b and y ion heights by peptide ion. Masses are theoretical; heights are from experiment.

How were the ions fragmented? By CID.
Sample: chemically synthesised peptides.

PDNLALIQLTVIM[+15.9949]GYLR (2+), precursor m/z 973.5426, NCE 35
<peaks>
* 288.203 = 6 y_2
* 327.130 = 6 b_3
* 440.214 = 8 b_4
* 451.266 = 4 y_3
* 484.765 = 2 y_8(2+)
* 508.288 = 16 y_4
* 511.251 = 14 b_5
* 624.335 = 25 b_6
* 655.323 = 22 y_5
* 718.421 = 2 y_12(2+)
* 737.419 = 25 b_7
* 753.939 = 4 y_13(2+)
* 768.407 = 47 y_6
* 810.481 = 4 y_14(2+)
* 865.478 = 22 b_8
* 867.476 = 33 y_7
* 925.016 = 4 y_16(2+)
* 978.562 = 4 b_9
* 1079.609 = 14 b_10
* 1081.607 = 45 y_9
* 1178.678 = 8 b_11
* 1209.666 = 100 y_10
* 1291.762 = 12 b_12
* 1322.750 = 63 y_11
* 1435.834 = 31 y_12
* 1438.797 = 10 b_13
* 1495.819 = 2 b_14
* 1506.871 = 16 y_13
* 1658.882 = 6 b_15
* 1771.966 = 8 b_16
</peaks>

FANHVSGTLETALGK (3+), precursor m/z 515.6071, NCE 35
<peaks>
* 204.134 = 10 y_2
* 219.113 = 5 b_2
* 235.611 = 2 b_4(2+)
* 245.155 = 3 y_5(2+)
* 285.145 = 3 b_5(2+)
* 309.676 = 3 y_6(2+)
* 317.218 = 11 y_3
* 328.661 = 3 b_6(2+)
* 333.156 = 2 b_3
* 357.172 = 10 b_7(2+)
* 366.219 = 21 y_7(2+)
* 388.255 = 19 y_4
* 407.696 = 11 b_8(2+)
* 416.742 = 6 y_8(2+)
* 445.253 = 10 y_9(2+)
* 464.238 = 40 b_9(2+)
* 470.215 = 10 b_4
* 488.769 = 11 y_10(2+)
* 489.303 = 61 y_5
* 528.759 = 13 b_10(2+)
* 538.303 = 5 y_11(2+)
* 569.283 = 8 b_5
* 579.283 = 13 b_11(2+)
* 606.833 = 2 y_12(2+)
* 614.801 = 11 b_12(2+)
* 618.346 = 100 y_6
* 656.315 = 26 b_6
* 663.854 = 21 y_13(2+)
* 671.344 = 13 b_13(2+)
* 699.854 = 18 b_14(2+)
* 713.337 = 10 b_7
* 731.430 = 26 y_7
* 814.384 = 26 b_8
* 832.477 = 2 y_8
* 889.499 = 2 y_9
* 927.468 = 6 b_9
* 976.531 = 3 y_10
</peaks>

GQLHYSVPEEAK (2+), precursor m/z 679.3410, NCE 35
<peaks>
* 218.150 = 8 y_2
* 299.171 = 3 b_3
* 347.193 = 6 y_3
* 436.230 = 28 b_4
* 476.235 = 2 y_4
* 530.259 = 67 y_9(2+)
* 570.770 = 11 b_10(2+)
* 573.288 = 83 y_5
* 586.801 = 45 y_10(2+)
* 599.294 = 40 b_5
* 606.288 = 4 b_11(2+)
* 650.830 = 7 y_11(2+)
* 672.356 = 11 y_6
* 686.326 = 4 b_6
* 759.388 = 67 y_7
* 785.394 = 57 b_7
* 882.447 = 1 b_8
* 922.452 = 100 y_8
* 1011.489 = 11 b_9
* 1059.510 = 30 y_9
* 1140.532 = 36 b_10
* 1172.595 = 8 y_10
* 1211.569 = 14 b_11
</peaks>

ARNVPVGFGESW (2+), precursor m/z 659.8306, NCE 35
<peaks>
* 205.097 = 8 y_1
* 228.146 = 2 b_2
* 292.129 = 30 y_2
* 342.188 = 9 b_3
* 421.172 = 4 y_3
* 441.257 = 100 b_4
* 449.748 = 1 b_9(2+)
* 478.193 = 26 y_4
* 514.270 = 6 b_10(2+)
* 538.310 = 3 b_5
* 557.786 = 34 b_11(2+)
* 625.262 = 9 y_5
* 637.378 = 73 b_6
* 682.283 = 44 y_6
* 694.399 = 15 b_7
* 781.352 = 3 y_7
* 841.468 = 69 b_8
* 878.404 = 98 y_8
* 898.489 = 8 b_9
* 977.473 = 1 y_9
* 1027.532 = 39 b_10
* 1091.516 = 2 y_10
* 1114.564 = 22 b_11
</peaks>

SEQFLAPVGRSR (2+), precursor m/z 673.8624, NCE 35
<peaks>
* 217.082 = 3 b_2
* 262.151 = 4 y_2
* 336.201 = 6 y_6(2+)
* 345.140 = 13 b_3
* 371.720 = 8 y_7(2+)
* 418.252 = 1 y_3
* 428.262 = 8 y_8(2+)
* 475.274 = 6 y_4
* 492.209 = 15 b_4
* 501.796 = 10 y_9(2+)
* 543.291 = 1 b_10(2+)
* 565.825 = 100 y_10(2+)
* 574.342 = 2 y_5
* 586.807 = 4 b_11(2+)
* 605.293 = 8 b_5
* 630.346 = 6 y_11(2+)
* 742.432 = 21 y_7
* 855.516 = 9 y_8
* 872.451 = 1 b_8
* 1002.584 = 3 y_9
* 1085.574 = 4 b_10
* 1172.606 = 7 b_11
</peaks>

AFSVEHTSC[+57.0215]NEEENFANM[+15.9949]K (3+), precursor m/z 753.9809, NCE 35
<peaks>
* 219.113 = 3 b_2
* 294.148 = 9 y_2
* 306.145 = 2 b_3
* 370.673 = 4 y_6(2+)
* 405.213 = 2 b_4
* 408.191 = 59 y_3
* 430.201 = 1 b_8(2+)
* 435.195 = 3 y_7(2+)
* 479.228 = 57 y_4
* 499.716 = 3 y_8(2+)
* 510.216 = 2 b_9(2+)
* 534.256 = 2 b_5
* 564.237 = 5 y_9(2+)
* 567.238 = 9 b_10(2+)
* 621.259 = 8 y_10(2+)
* 626.297 = 35 y_5
* 631.759 = 38 b_11(2+)
* 671.315 = 5 b_6
* 696.280 = 71 b_12(2+)
* 701.274 = 11 y_11(2+)
* 740.340 = 49 y_6
* 744.790 = 22 y_12(2+)
* 760.802 = 4 b_13(2+)
* 772.362 = 5 b_7
* 795.314 = 5 y_13(2+)
* 817.823 = 38 b_14(2+)
* 859.394 = 8 b_8
* 863.843 = 6 y_14(2+)
* 869.382 = 68 y_7
* 891.357 = 88 b_15(2+)
* 926.876 = 86 b_16(2+)
* 928.365 = 26 y_15(2+)
* 977.899 = 8 y_16(2+)
* 983.897 = 24 b_17(2+)
* 998.425 = 44 y_8
* 1019.425 = 14 b_9
* 1021.415 = 100 y_17(2+)
* 1057.415 = 24 b_18(2+)
* 1127.467 = 7 y_9
* 1133.468 = 7 b_10
* 1241.510 = 3 y_10
* 1262.511 = 10 b_11
* 1391.553 = 6 b_12
* 1520.596 = 2 b_13
</peaks>

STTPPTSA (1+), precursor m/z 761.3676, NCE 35
<peaks>
* 375.187 = 3 y_4
* 472.240 = 100 y_5
* 573.288 = 15 y_6
* 585.288 = 5 b_6
* 672.320 = 21 b_7
</peaks>

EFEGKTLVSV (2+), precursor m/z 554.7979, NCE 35
<peaks>
* 205.118 = 100 y_2
* 277.118 = 8 b_2
* 304.187 = 15 y_3
* 406.161 = 7 b_3
* 417.271 = 11 y_4
* 452.742 = 3 b_8(2+)
* 490.277 = 3 y_9(2+)
* 496.258 = 97 b_9(2+)
* 518.318 = 21 y_5
* 591.277 = 3 b_5
* 646.413 = 7 y_6
* 692.325 = 2 b_6
* 703.435 = 36 y_7
* 805.409 = 7 b_7
* 832.477 = 21 y_8
* 904.477 = 48 b_8
* 991.509 = 5 b_9
</peaks>

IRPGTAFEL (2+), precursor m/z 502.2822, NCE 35
<peaks>
* 261.145 = 2 y_2
* 270.192 = 21 b_2
* 372.214 = 3 b_7(2+)
* 408.213 = 2 y_3
* 424.267 = 5 b_4
* 436.735 = 100 b_8(2+)
* 445.740 = 5 y_8(2+)
* 479.250 = 9 y_4
* 525.314 = 2 b_5
* 596.352 = 5 b_6
* 734.372 = 33 y_7
* 743.420 = 11 b_7
* 872.462 = 14 b_8
</peaks>

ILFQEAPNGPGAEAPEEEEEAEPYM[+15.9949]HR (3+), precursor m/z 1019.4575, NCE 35
<peaks>
* 502.302 = 1 b_4
* 589.251 = 3 y_9(2+)
* 631.345 = 3 b_5
* 702.382 = 9 b_6
* 719.329 = 7 y_5
* 831.341 = 6 y_13(2+)
* 848.372 = 2 y_6
* 866.860 = 4 y_14(2+)
* 913.478 = 1 b_8
* 931.381 = 3 y_15(2+)
* 966.899 = 1 y_16(2+)
* 970.499 = 2 b_9
* 1043.937 = 7 y_18(2+)
* 1072.447 = 7 y_19(2+)
* 1129.469 = 2 y_20(2+)
* 1177.995 = 100 y_21(2+)
* 1195.611 = 1 b_12
* 1213.514 = 27 y_22(2+)
* 1278.035 = 11 y_23(2+)
* 1324.653 = 2 b_13
* 1342.064 = 2 y_24(2+)
* 1395.690 = 2 b_14
* 1415.599 = 3 y_25(2+)
</peaks>

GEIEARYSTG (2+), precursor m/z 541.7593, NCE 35
<peaks>
* 177.087 = 26 y_2
* 187.071 = 15 b_2
* 264.119 = 6 y_3
* 300.155 = 23 b_3
* 410.203 = 8 b_7(2+)
* 427.182 = 17 y_4
* 429.198 = 35 b_4
* 448.727 = 100 y_8(2+)
* 453.719 = 17 b_8(2+)
* 500.235 = 23 b_5
* 504.243 = 91 b_9(2+)
* 513.249 = 8 y_9(2+)
* 583.283 = 30 y_5
* 654.321 = 58 y_6
* 656.336 = 29 b_6
* 783.363 = 97 y_7
* 819.400 = 29 b_7
* 896.447 = 27 y_8
* 906.432 = 79 b_8
</peaks>

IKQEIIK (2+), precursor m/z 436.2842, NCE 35
<peaks>
* 147.113 = 7 y_1
* 242.186 = 16 b_2
* 260.197 = 5 y_2
* 370.245 = 5 b_3
* 373.281 = 6 y_3
* 379.742 = 41 y_6(2+)
* 499.287 = 4 b_4
* 502.324 = 9 y_4
* 612.372 = 15 b_5
* 630.382 = 100 y_5
* 725.456 = 15 b_6
* 758.477 = 13 y_6
</peaks>

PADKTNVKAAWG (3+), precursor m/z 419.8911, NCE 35
<peaks>
* 169.097 = 11 b_2
* 262.119 = 19 y_2
* 284.124 = 11 b_3
* 363.693 = 6 b_7(2+)
* 404.193 = 8 y_4
* 412.219 = 11 b_4
* 427.740 = 8 b_8(2+)
* 463.259 = 14 b_9(2+)
* 487.775 = 8 y_9(2+)
* 498.777 = 58 b_10(2+)
* 513.267 = 3 b_5
* 532.288 = 19 y_5
* 545.288 = 72 y_10(2+)
* 580.807 = 100 y_11(2+)
* 591.817 = 39 b_11(2+)
* 631.356 = 8 y_6
* 726.378 = 11 b_7
* 745.399 = 3 y_7
* 846.447 = 6 y_8
</peaks>

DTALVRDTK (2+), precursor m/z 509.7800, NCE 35
<peaks>
* 248.160 = 43 y_2
* 288.119 = 4 b_3
* 328.690 = 2 b_6(2+)
* 363.187 = 2 y_3
* 366.224 = 3 y_6(2+)
* 386.203 = 1 b_7(2+)
* 401.203 = 4 b_4
* 401.743 = 8 y_7(2+)
* 436.727 = 9 b_8(2+)
* 452.267 = 38 y_8(2+)
* 500.271 = 44 b_5
* 519.289 = 4 y_4
* 618.357 = 13 y_5
* 656.373 = 7 b_6
* 731.441 = 7 y_6
* 771.400 = 100 b_7
* 802.478 = 5 y_7
* 872.447 = 5 b_8
</peaks>